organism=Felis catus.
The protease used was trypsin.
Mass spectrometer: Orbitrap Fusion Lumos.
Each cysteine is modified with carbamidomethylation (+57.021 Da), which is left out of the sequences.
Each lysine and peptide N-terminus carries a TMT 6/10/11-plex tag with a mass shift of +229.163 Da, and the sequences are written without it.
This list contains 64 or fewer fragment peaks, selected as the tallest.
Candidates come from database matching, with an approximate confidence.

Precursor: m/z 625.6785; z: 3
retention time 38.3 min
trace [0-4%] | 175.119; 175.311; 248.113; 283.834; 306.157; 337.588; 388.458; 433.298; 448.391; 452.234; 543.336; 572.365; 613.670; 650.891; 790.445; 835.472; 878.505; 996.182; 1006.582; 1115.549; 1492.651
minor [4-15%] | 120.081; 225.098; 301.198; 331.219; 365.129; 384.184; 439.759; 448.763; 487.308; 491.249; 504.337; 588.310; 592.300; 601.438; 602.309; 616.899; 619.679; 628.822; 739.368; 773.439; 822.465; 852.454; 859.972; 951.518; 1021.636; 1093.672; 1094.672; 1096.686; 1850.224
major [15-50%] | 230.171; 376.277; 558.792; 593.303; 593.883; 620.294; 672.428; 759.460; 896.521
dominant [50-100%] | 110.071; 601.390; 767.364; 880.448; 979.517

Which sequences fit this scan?
TCEFIVHSAPQK, probability 99%

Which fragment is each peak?
601.390 -> y3 | 880.448 -> b5 | 979.517 -> b6 | 767.364 -> b4 | 110.071 -> imm. H | 620.294 -> b3 | 759.460 -> y5 | 230.171 -> cleaved tag | 376.277 -> y1 | 672.428 -> y4 | 593.303 -> b8-H2O++ | 558.792 -> b7++ | 896.521 -> y6 | 120.081 -> imm. F | 504.337 -> y2 | 619.679 -> parent-H2O+++ | 852.454 -> a5 | 301.198 -> y3++ | 739.368 -> a4 | 225.098 -> internal-HS | 602.309 -> b8++ | 448.763 -> y6++ | 439.759 -> y6-H2O++ | 491.249 -> b2 | 628.822 -> b9-H2O++ | 951.518 -> a6 | 487.308 -> y2-NH3 | 331.219 -> b1 | 592.300 -> a3 | 878.505 -> y6-H2O

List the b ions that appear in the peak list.
b1, b2, b3, b4, b5, b6, b7 and b8.

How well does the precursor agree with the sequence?
Against the calculated m/z of 625.6781, the error is +0.6 ppm.

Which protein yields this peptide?
VPS26 endosomal protein sorting factor C (VPS26C, A0ABI7Y4C7), residues 136 to 147.

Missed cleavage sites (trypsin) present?
None present.